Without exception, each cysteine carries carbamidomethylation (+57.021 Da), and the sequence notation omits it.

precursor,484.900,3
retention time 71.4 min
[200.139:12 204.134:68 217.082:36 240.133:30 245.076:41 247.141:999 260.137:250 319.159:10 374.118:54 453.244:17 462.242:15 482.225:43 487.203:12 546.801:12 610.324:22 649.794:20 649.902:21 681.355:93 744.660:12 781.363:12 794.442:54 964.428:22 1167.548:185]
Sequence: DGIDEEIAKYDGK
Conf.: 0.99
Chemical formula: C62H97N15O25; Monoisotopic mass: 1451.6780 Da; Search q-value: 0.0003
Ions assigned: 1167.548 [y10], 681.355 [y6], 204.134 [y2], 374.118 [int DEE], 794.442 [y7], 482.225 [y4], 610.324 [y5], 453.244 [y8-H2O²⁺], 462.242 [y8²⁺], 487.203 [int IDEE], 319.159 [y3]

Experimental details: Organism of origin: Carassius carassius. Sample details: material: brain; extract: phosphopeptides (TiO2 enrichment). The protease here was trypsin. The peptides were measured on Q Exactive.